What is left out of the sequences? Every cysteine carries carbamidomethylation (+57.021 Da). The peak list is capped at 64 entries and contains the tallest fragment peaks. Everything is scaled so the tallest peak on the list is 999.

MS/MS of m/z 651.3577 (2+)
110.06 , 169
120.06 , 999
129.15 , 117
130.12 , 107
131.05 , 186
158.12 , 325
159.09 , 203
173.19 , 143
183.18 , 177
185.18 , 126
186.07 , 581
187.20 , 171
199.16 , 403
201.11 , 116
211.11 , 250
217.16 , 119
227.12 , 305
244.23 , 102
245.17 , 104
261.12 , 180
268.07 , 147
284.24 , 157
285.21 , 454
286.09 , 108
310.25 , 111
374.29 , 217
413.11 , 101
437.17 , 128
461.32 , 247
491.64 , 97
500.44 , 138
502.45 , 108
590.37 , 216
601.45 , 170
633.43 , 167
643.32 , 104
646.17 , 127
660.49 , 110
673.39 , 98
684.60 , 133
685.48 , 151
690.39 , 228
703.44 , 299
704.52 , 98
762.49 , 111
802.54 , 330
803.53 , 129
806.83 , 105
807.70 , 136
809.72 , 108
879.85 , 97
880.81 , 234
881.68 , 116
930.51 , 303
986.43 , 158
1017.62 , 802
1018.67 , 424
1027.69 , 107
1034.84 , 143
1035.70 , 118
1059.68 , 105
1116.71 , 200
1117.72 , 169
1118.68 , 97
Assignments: y10 1017.62; b2 186.07; b3 285.21; y10 13C 1018.67; y8 802.54; a2 158.12; y9 930.51; y7 703.44; y5 461.32; y4 374.29; y6 590.37; y11 1116.71; y3 261.12; y11 13C 1117.72; y7-H2O 685.48; b5 or y10-H2O^2 500.44; y8 13C 803.53; y1-H2O 129.15; y3-NH3 244.23; y7 13C 704.52
Peptide candidates:
1. NAVSQVLESLGGK [99%]
Modified residues: none; Monoisotopic mass: 1300.6987 Da; Mass error: +1.7 ppm; Matched intensity: 43%; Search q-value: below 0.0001; Protein match: Transmembrane protein (TGME49_311210, S8EUS1); Position in protein: 1166-1178; Organism: Toxoplasma gondii; Order taken from the database: N1-A2, G11-K13

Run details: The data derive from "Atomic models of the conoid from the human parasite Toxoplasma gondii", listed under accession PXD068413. The biological material was derived from Toxoplasma gondii. Protein cleavage by trypsin. For these measurements the instrument was Orbitrap Eclipse. The fragment scans are low resolution (about ±0.5 m/z).